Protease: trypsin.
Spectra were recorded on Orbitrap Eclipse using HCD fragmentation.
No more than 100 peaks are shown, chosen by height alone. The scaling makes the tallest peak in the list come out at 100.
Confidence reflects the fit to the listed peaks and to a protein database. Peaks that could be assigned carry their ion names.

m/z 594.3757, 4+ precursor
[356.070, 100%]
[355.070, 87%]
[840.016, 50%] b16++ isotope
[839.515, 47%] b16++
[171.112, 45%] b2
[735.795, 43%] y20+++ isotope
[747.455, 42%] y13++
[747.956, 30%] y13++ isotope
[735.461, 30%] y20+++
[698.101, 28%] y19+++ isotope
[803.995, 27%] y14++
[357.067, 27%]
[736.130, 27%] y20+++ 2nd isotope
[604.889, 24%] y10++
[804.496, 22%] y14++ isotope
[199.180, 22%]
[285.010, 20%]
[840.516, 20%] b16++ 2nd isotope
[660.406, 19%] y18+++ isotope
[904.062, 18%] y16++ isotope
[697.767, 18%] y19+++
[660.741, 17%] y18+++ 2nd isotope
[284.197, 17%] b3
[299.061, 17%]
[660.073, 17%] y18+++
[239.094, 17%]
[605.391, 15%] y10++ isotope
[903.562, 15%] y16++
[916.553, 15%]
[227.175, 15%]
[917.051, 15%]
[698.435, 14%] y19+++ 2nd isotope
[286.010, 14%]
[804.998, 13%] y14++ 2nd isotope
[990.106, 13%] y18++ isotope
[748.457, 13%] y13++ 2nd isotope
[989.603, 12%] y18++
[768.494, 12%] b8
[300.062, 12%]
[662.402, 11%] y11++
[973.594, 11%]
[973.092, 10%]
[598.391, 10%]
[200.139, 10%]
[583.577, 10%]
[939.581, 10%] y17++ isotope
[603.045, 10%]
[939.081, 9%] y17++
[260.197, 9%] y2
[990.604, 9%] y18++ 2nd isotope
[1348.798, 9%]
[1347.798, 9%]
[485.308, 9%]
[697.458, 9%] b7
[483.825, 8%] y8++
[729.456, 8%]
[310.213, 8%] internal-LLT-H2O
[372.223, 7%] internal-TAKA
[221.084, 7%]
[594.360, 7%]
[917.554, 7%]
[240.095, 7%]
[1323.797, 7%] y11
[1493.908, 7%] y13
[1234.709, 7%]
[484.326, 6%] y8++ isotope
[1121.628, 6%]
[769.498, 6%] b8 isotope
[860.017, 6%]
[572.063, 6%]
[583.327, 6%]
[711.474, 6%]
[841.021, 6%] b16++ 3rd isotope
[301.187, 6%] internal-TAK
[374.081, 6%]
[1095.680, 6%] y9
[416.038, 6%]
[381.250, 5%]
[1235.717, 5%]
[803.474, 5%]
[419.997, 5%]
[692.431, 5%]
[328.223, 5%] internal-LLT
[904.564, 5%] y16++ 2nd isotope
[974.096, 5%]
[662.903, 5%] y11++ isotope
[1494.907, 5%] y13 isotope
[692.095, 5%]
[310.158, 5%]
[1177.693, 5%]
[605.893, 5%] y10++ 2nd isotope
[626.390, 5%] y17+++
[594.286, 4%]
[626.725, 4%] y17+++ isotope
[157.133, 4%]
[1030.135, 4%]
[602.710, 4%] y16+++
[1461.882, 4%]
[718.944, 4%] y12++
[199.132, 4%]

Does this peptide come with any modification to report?
The answer is no.

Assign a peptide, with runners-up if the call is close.
1. AVLLTAKAIGLDLELRPINLLK | 99%

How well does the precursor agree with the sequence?
Using the theoretical m/z of 594.3754, one obtains an error of +0.6 ppm.

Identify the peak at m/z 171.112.
That's b2 at m/z 171.112, in other words the first 2 residues (AV), charge 1+.